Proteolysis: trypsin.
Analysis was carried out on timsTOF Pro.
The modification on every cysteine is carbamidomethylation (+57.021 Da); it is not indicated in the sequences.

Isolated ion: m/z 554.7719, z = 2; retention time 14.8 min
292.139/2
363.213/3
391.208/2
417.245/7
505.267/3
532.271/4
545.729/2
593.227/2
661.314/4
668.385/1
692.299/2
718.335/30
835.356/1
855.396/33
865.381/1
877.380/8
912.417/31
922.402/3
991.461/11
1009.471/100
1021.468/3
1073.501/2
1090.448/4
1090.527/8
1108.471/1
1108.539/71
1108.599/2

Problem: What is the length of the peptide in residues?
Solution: It has 10 residues.

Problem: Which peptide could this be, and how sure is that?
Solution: VPGHGEDLER
P(correct): 99%

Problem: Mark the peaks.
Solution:
| m/z | ion |
|---|---|
| 292.14 | int PGH |
| 363.21 | a4 |
| 391.21 | b4 |
| 417.25 | y3 |
| 532.27 | y4 |
| 593.23 | int PGHGED |
| 661.31 | y5 |
| 692.30 | b7 |
| 718.34 | y6 |
| 855.40 | y7 |
| 912.42 | y8 |
| 991.46 | y9-H2O |
| 1009.47 | y9 |
| 1108.54 | precursor |